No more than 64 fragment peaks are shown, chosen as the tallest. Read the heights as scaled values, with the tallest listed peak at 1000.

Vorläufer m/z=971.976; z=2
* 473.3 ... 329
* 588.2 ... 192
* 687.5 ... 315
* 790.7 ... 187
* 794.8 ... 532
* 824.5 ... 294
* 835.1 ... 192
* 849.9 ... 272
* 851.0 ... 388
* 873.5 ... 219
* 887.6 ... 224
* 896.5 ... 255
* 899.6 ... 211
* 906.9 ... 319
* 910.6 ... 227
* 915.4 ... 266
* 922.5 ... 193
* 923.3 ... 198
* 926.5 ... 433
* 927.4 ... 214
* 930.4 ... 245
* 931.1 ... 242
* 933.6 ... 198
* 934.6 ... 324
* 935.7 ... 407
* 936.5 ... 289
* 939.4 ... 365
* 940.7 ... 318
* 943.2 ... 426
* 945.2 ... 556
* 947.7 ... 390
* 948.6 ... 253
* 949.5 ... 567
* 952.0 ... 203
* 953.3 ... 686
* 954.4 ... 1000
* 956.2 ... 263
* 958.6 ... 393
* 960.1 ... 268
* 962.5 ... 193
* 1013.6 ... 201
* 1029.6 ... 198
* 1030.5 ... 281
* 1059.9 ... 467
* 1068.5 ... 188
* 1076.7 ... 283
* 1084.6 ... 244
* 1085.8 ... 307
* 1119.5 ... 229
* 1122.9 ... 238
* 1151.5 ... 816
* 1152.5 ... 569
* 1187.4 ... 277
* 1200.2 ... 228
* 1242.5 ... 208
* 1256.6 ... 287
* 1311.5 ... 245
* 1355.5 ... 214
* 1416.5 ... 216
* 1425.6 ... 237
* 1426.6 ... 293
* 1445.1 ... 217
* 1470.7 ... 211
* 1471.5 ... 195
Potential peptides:
1. LLQYNC(cam)PTEHVDLQGR 99%
Theoretical neutral mass: 1941.9367 Da
Matched intensity: 28%
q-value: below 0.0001
Source protein: Uveal autoantigen with coiled-coil domains and ankyrin repeats (Uaca, Q8CGB3)
Position in protein: 122-137
Species: Mus musculus
Stretches of unproven order: L2-Q3, P7-T8, L13-R16
Assigned peaks:
y10 1151.5
y8 953.3
y10 iso1 1152.5
y13++ 794.8
y4 473.3
y6 687.5
y7 824.5
b10 1256.6
y15++ 915.4
y11 1311.5
y12 1425.6
b9 1119.5
b11 1355.5
b12 1470.7
a8 962.5
y5 588.2

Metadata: The material is from Mus musculus. Recorded for this sample: material: pulmonary artery smooth muscle cells; treatment: hypoxia. Digestion was done with trypsin. Measurements were performed with Orbitrap Fusion ETD as the instrument. Expect fragment mass errors of up to 0.5 m/z.